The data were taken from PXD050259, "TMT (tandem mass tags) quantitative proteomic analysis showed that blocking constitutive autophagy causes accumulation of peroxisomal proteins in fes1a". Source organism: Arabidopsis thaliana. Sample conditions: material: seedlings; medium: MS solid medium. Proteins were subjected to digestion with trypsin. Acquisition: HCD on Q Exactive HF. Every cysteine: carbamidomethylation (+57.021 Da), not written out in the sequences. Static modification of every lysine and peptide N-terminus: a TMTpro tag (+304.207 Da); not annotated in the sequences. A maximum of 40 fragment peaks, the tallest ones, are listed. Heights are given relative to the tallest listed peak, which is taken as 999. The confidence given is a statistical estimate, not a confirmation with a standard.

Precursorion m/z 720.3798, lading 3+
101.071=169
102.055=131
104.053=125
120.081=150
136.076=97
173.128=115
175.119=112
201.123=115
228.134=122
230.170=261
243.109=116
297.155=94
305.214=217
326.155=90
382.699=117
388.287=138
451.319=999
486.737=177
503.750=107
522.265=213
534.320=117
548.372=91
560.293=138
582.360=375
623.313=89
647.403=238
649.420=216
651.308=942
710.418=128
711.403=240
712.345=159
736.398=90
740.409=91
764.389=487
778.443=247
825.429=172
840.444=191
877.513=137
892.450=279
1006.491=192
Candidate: GCELQNLSLEEMK
Estimated probability: 99%
Calculated mass: 2158.1259 Da | Precursor mass error: -3.9 ppm | Matched intensity: 63% | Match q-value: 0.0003 | Order not fixed by the main ion series: G1-C2, L7-L9
Ion assignments: 451.319 (y1 +K), 582.360 (y2 +M), 711.403 (y3 +E), 840.444 (y4 +E), 522.265 (b2 +GC), 651.308 (b3 +E), 764.389 (b4 +L), 892.450 (b5 +Q), 1006.491 (b6 +N), 623.313 (a3), 736.398 (a4), 173.128 (internal-LS-CO), 201.123 (internal-LS), 228.134 (internal-NL), 243.109 (internal-QN), 101.071 (imm. Q), 102.055 (imm. E), 104.053 (imm. M), 305.214 (cleaved tag)